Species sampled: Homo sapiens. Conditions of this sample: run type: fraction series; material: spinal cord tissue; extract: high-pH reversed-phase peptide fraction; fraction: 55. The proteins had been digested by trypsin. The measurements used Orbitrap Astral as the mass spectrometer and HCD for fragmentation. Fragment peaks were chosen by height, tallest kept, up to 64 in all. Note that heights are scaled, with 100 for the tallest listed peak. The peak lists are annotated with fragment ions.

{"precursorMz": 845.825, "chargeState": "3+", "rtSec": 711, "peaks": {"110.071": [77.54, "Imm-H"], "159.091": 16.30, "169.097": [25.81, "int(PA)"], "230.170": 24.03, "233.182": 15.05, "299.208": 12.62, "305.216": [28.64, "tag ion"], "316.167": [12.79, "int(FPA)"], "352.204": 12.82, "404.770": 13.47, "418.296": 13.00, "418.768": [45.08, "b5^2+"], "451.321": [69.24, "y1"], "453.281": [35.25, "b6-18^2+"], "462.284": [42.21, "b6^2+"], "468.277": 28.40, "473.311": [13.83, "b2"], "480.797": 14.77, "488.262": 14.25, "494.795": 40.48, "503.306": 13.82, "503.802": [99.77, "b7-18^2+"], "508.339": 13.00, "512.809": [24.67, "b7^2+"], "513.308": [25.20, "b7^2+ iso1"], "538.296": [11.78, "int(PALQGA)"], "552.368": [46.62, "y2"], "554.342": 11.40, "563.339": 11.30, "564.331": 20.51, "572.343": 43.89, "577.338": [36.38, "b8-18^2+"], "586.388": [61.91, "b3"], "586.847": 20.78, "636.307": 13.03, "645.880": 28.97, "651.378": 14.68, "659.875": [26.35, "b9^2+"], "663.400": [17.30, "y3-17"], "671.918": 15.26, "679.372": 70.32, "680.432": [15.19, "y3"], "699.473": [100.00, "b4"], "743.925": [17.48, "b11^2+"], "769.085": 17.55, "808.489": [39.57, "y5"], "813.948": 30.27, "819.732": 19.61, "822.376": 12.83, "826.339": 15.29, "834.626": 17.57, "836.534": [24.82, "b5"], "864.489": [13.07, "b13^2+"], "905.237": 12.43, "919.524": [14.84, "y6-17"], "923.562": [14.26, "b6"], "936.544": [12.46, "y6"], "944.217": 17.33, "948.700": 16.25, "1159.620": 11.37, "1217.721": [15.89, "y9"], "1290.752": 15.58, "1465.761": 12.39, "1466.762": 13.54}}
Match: (tmtpro)-PALLHSTFFPALQGAQTK(tmtpro)
Reliability: 99%
Next best: none found
Mods: a TMTpro tag on the N-terminus and a TMTpro tag on K18
Theoretical neutral mass: 2534.4506 Da
Cleavages seen: 13 of 17
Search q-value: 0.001
Source protein: Tryptophan--tRNA ligase, cytoplasmic (WARS1, P23381)
Position in protein: 332-349
Organism: Homo sapiens
Measured neutral mass: 2534.453 Da
Order taken from the database: P1-A2, P10-A11, G14-A15